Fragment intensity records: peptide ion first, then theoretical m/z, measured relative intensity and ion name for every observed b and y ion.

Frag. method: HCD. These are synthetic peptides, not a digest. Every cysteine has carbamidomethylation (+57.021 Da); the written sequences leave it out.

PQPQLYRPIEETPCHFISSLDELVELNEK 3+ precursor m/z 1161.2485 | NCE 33
147.113 366 y1
226.119 999 b2
276.155 103 y2
390.198 276 y3
451.230 138 b4
503.282 250 y4
632.325 166 y5
855.419 113 b14^2
923.949 222 b15^2
997.483 229 b16^2
1015.499 179 y17^2
1054.025 162 b17^2
1088.547 248 y9
1201.631 207 y10
1255.113 178 b21^2
1375.695 252 y12
1378.184 222 y23^2
1425.710 120 b24^2
1452.748 372 b12
1488.779 286 y13
1546.774 129 b26^2
1628.813 210 y27^2

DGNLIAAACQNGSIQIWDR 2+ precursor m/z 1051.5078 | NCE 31
173.056 135 b2
175.119 923 y1
287.099 999 b3
290.146 346 y2
400.183 904 b4
476.225 600 y3
513.267 247 b5
584.304 283 b6
589.309 249 y4
655.341 166 b7
688.822 124 y11^2
717.368 522 y5
726.378 184 b8
830.452 10 y6
851.920 66 y15^2
886.409 291 b9
917.484 91 y7
965.484 39 y17^2
974.505 296 y8
1014.467 65 b10
1088.548 250 y9
1128.510 93 b11
1216.607 96 y10
1376.638 214 y11
1447.675 361 y12
1518.712 380 y13
1589.749 497 y14
1702.833 153 y15
1929.960 14 y17

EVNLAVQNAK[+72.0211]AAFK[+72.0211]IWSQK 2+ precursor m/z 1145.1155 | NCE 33
147.113 307 y1
343.161 954 b3
362.203 415 y3
456.245 260 b4
527.282 354 b5
548.283 999 y4
661.367 360 y5
1150.625 382 y9
1350.742 283 y10
1663.880 260 y13

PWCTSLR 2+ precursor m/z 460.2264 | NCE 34
175.119 206 y1
284.139 162 b2
288.203 25 y2
375.235 54 y3
411.700 8 y6^2
444.170 15 b3
476.283 193 y4
545.218 5 b4
636.313 999 y5
822.393 836 y6

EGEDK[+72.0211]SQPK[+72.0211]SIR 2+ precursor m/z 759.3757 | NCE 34
175.119 232 y1
187.071 41 b2
288.203 87 y2
316.114 16 b3
375.235 178 y3
431.141 25 b4
575.351 40 y4
631.257 22 b5
672.404 999 y5
800.462 258 y6
887.495 716 y7
1087.611 146 y8
1202.638 165 y9

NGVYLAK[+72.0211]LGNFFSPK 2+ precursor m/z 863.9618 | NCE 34
136.074 262 imm. Y
147.113 84 y1
172.072 516 b2
244.166 365 y2
271.140 999 b3
331.198 330 y3
434.203 110 b4
478.266 113 y4
547.287 30 b5
618.325 36 b6
625.332 85 b11^2
625.334 85 y5
739.377 77 y6
796.399 460 y7
818.441 21 b7
909.483 382 y8
931.525 10 b8
1109.599 331 y9
1180.636 435 y10
1293.720 200 y11
1456.783 220 y12

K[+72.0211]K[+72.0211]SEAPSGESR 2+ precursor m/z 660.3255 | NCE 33
175.119 32 y1
262.151 98 y2
401.239 236 b2
448.215 25 y4
488.271 105 b3
535.247 30 y5
560.267 16 y10^2
617.314 30 b4
632.300 388 y6
688.351 24 b5
703.337 225 y7
832.380 161 y8
919.412 999 y9
1119.528 145 y10